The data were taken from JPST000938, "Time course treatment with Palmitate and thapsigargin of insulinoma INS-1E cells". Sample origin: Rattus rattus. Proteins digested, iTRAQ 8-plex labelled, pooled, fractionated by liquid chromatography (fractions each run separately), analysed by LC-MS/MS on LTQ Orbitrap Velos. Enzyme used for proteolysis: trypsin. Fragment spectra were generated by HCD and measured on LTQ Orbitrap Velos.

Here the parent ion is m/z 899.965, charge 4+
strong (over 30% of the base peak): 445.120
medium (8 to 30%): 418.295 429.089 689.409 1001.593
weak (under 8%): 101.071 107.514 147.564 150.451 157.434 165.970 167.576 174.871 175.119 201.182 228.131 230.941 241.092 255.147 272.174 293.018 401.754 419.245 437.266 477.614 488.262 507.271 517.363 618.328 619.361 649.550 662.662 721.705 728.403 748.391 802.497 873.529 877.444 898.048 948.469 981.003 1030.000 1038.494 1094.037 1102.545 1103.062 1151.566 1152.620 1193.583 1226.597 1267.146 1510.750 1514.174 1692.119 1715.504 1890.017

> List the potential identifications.
(itraq8)-IVGDLAQFM(ox)VQNGLSRAEAEAQAEELSFPR (almost certain)

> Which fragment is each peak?
imm Q	101.071
y1	175.119
y2-17	255.147
y2	272.174
b1	418.295
y3	419.245
y4-18	488.262
b2	517.363
y5	619.361
b4	689.409
y6	748.391
b5	802.497
b6	873.529
y7	877.444
y8	948.469
y18^2	981.003
b7	1001.593
y21^2	1151.566
b19-17^2	1152.620